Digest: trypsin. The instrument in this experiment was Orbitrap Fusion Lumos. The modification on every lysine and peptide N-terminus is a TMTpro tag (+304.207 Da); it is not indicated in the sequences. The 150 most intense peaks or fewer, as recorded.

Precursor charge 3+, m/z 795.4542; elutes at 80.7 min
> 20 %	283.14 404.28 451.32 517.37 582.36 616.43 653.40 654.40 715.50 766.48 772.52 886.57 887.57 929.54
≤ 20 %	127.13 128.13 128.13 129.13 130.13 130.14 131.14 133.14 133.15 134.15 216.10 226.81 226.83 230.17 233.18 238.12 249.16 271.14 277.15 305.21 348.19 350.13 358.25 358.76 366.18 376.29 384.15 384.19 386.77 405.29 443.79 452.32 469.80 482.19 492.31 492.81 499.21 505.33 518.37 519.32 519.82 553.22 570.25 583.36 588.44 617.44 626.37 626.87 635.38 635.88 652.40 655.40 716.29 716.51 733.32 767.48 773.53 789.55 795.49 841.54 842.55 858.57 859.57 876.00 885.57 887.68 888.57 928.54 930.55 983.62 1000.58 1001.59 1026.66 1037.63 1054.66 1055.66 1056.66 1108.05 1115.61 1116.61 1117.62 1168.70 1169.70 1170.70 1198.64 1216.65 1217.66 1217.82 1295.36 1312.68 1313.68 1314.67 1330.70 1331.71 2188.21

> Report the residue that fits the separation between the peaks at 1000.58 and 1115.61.
Gap of 115.03 observed, consistent with residue mass 115.03 for asparagine (N) with deamidation.

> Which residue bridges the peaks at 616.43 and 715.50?
A difference of 99.07 is observed; it matches valine (V), residue mass 99.07.

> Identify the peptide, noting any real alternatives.
VLVVGNPANTN(deam)AYIAMK, 0.99

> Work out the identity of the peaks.
653.40 = y3; 886.57 = b6; 616.43 = b3; 887.57 = b6 13C; 582.36 = y2; 715.50 = b4; 451.32 = y1; 766.48 = y4; 517.37 = b2; 772.52 = b5; 929.54 = y5; 654.40 = y3 13C; 404.28 = b1; 283.14 = internal NPA; 130.14 = reporter ion; 617.44 = b3 13C; 1054.66 = b8; 134.15 = reporter ion; 133.14 = reporter ion; 767.48 = y4 13C; 716.51 = b4 13C; 930.55 = y5 13C; 858.57 = a6; 773.53 = b5 13C; 130.13 = reporter ion; 583.36 = y2 13C; 133.15 = reporter ion; 129.13 = reporter ion; 131.14 = reporter ion; 1115.61 = y7; 1055.66 = b8 13C; 1000.58 = y6; 1116.61 = y7 13C; 518.37 = b2 13C; 452.32 = y1 13C; 128.13 = reporter ion; 127.13 = reporter ion; 249.16 = internal YI-CO; 305.21 = tag ion; 271.14 = internal VGN; 376.29 = a1; 128.13 = reporter ion; 216.10 = internal NT; 384.19 = internal PANT; 859.57 = a6 13C; 499.21 = internal PANTN(deam); 888.57 = b6 13C2; 1216.65 = y8; 1168.70 = b9; 570.25 = internal PANTN(deam)A; 1001.59 = y6 13C; 588.44 = a3; 350.13 = internal N(deam)AY; 348.19 = internal AYI; 983.62 = b7; 405.29 = b1 13C; 655.40 = y3 13C2; 1330.70 = y9; 1331.71 = y9 13C; 1169.70 = b9 13C; 1313.68 = y9-H2O 13C; 1217.66 = y8 13C; 277.15 = internal YI; 1037.63 = b8-NH3; 1117.62 = y7 13C2; 1026.66 = a8; 1198.64 = y8-H2O; 1312.68 = y9-H2O; 1170.70 = b9 13C2; 1056.66 = b8 13C2